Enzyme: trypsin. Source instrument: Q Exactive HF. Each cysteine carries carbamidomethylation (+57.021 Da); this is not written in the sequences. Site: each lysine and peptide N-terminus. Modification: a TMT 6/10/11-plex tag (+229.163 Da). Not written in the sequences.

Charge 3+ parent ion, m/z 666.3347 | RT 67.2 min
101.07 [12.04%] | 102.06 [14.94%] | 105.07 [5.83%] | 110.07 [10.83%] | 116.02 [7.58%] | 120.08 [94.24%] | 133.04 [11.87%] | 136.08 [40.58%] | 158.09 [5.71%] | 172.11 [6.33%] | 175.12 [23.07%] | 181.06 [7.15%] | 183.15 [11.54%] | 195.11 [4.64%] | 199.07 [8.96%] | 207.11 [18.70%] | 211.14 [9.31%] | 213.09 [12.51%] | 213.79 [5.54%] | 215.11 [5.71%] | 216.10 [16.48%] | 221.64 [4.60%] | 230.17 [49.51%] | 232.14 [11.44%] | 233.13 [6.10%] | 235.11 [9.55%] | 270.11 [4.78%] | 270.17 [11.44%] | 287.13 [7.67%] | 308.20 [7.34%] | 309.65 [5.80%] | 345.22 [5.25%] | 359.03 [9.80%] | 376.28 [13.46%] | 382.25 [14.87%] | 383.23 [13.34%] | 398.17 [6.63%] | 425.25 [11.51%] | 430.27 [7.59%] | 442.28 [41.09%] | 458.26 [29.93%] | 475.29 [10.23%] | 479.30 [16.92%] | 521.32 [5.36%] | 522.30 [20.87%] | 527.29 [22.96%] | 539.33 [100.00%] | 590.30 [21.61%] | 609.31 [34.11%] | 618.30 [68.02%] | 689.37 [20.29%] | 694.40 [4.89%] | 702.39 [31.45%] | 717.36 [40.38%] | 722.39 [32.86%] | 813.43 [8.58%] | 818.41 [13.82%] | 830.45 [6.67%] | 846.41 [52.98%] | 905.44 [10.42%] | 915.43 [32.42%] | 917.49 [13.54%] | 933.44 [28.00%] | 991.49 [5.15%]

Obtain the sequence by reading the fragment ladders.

The precursor has m/z 666.3347 and charge 3+, which gives a neutral mass of 1995.982 Da.

y-ion series, C-terminus onward, starting at 19.018 (water plus a proton):
y1 175.12: +156.10 = R
y2 232.14: +57.02 = G
y3 345.22: +113.08 = L/I
y4 442.28: +97.06 = P
y5 539.33: +97.05 = P
y6 702.39: +163.06 = Y
y7 830.45: +128.06 = Q
y8 917.49: +87.04 = S
Intact peptide (MH+) less the final y ion: 1079.50 = a gap, not read here

Start at 1.007 (a proton) and follow the b series from the N-terminus:
b2 458.26: +457.25 = maybe M + P, or N + N, after taking off the terminal +229.16; order not shown
b3 618.30: +160.04 = C(+57.02)
b4 717.36: +99.06 = V
b5 846.41: +129.05 = E
b6 933.44: +87.03 = S

b 933.44 plus y 917.49 differs from the neutral mass plus two protons by 147.07 = F

What the steps support is [457.25]CVESFSQYPPLGR; they leave the rest open. I and L are not distinguished.

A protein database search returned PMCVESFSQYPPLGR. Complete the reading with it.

457.25 = [TMT6plex]-PM (calculated 457.256)
The whole peptide comes to 1995.975 Da, against 1995.982 measured.

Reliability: 0.99
Ions assigned: 101.07 Imm-Q, 102.06 Imm-E, 120.08 Imm-F, 133.04 Imm-C(cam), 136.08 Imm-Y, 158.09 y1-NH3, 175.12 y1, 183.15 int PL-CO, 195.11 int PP, 207.11 int SF-CO, 211.14 int PL, 215.11 y2-NH3, 216.10 int SQ, 221.64 y4^2, 230.17 cleaved tag, 232.14 y2, 235.11 int SF, 270.17 y5^2, 308.20 int PPL, 345.22 y3, 425.25 y4-NH3, 430.27 a2, 442.28 y4, 458.26 b2, 522.30 y5-NH3, 539.33 y5, 590.30 a3, 618.30 b3, 689.37 a4, 702.39 y6, 717.36 b4, 813.43 y7-NH3, 818.41 a5, 830.45 y7, 846.41 b5, 905.44 a6, 915.43 b6-H2O, 917.49 y8, 933.44 b6